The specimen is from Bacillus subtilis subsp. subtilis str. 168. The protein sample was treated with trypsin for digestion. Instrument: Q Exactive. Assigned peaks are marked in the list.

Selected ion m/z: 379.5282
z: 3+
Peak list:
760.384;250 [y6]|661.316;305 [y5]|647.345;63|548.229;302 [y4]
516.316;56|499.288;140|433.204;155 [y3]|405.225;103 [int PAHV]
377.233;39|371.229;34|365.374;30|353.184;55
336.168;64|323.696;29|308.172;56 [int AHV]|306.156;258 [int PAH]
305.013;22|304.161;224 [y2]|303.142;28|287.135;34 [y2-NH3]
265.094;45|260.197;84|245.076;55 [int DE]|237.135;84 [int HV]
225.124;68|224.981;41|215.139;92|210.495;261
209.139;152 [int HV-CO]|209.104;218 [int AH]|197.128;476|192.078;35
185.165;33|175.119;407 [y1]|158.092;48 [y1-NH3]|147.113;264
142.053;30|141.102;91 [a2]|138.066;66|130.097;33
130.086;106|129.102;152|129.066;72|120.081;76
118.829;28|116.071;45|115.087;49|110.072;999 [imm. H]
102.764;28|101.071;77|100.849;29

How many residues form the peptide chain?
10 residues long.

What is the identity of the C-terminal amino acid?
R = arginine.

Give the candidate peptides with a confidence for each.
APAHVIDEER
Confidence: 99%

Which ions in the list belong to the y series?
y1, y2, y3, y4, y5 and y6.